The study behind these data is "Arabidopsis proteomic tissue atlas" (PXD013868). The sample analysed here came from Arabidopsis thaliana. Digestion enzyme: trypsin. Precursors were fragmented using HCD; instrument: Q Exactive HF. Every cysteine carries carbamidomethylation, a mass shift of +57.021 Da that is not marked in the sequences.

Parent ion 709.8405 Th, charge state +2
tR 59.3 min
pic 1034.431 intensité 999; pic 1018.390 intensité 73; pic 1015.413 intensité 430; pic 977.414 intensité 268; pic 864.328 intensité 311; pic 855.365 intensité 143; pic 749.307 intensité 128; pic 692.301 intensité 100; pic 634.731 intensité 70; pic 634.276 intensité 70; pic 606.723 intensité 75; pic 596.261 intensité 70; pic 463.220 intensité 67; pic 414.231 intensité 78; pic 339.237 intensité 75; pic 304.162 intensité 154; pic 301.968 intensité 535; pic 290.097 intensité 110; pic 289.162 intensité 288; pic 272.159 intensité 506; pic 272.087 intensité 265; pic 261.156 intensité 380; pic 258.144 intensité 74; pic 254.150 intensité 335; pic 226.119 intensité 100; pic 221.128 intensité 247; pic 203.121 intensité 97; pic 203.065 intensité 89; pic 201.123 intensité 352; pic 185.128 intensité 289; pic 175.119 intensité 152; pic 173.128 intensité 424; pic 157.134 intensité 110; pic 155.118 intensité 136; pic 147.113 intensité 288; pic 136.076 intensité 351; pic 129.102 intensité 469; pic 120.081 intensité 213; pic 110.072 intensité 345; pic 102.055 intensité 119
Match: LASIGLDN[Deamidated]TEDNR
P(correct): 0.98
PTMs: deamidation on N8
Molecular formula: C57H95N17O25
Error: -1.4 ppm
Intensity explained: 39%
Backbone bonds with an ion: 9 of 12
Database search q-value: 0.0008
Interpreted peaks: 175.119 y1 +R, 289.162 y2 +N, 634.276 y5 +TED, 749.307 y6 +N[Deamidated], 864.328 y7 +D, 977.414 y8 +L, 1034.431 y9 +G, 185.128 b2 +LA, 272.159 b3 +S, 254.150 b3-H2O, 157.134 a2, 258.144 int(SIG), 102.055 Imm-E